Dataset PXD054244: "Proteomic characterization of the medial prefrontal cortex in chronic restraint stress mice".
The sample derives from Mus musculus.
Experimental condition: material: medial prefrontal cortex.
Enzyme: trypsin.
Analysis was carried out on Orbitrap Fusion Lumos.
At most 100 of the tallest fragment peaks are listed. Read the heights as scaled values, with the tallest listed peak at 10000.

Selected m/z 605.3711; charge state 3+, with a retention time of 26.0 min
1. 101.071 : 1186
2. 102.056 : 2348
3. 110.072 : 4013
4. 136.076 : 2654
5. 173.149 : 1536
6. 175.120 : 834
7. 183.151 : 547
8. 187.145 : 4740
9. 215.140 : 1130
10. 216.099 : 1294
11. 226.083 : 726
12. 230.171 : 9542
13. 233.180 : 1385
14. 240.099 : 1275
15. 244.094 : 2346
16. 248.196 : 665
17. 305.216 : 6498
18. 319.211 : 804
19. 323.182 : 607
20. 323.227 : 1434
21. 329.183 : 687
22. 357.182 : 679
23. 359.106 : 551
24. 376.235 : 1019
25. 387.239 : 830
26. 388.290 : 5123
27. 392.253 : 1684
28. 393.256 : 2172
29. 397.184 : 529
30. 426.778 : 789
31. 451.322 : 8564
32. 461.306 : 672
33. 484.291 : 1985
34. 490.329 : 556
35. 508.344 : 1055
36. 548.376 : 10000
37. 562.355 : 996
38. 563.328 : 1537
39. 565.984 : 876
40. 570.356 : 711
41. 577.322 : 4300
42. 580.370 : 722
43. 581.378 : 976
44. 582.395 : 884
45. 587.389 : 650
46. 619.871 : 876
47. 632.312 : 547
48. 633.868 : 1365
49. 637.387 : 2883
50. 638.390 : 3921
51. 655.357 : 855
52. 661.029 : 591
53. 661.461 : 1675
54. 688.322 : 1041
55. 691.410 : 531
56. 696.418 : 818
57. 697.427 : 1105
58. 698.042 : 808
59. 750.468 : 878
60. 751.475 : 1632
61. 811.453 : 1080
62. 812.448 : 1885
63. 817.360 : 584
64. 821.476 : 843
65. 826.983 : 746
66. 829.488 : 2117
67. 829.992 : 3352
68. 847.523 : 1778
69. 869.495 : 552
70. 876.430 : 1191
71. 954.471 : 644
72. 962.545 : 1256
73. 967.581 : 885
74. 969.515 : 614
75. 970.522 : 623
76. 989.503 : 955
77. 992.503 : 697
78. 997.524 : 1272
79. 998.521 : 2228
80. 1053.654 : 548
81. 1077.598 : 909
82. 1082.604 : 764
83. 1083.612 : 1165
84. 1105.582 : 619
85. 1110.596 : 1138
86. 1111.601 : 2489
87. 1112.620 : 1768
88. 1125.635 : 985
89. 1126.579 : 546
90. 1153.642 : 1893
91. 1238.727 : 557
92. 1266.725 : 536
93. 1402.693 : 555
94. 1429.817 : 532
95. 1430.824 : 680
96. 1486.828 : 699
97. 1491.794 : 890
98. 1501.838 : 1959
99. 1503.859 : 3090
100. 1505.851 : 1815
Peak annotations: 451.322: y1; 548.376: y2; 661.461: y3; 847.523: y5; 962.545: y6; 426.778: b2++; 967.581: b3; 484.291: b3++; 1153.642: b5; 577.322: b5++; 1266.725: b6; 633.868: b6++; 387.239: y4-NH3++; 1238.727: a6; 102.056: immonium E; 305.216: whole tag
Assignment: [TMTpro]-K[TMTpro]DDGELPK[TMTpro]
How sure: 99%
PTMs: a TMTpro tag on the N-terminus, a TMTpro tag on K1 and a TMTpro tag on K8 | Matched intensity: 28% | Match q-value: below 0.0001 | Protein's organism: Mus musculus | Neutral mass: 1813.091 Da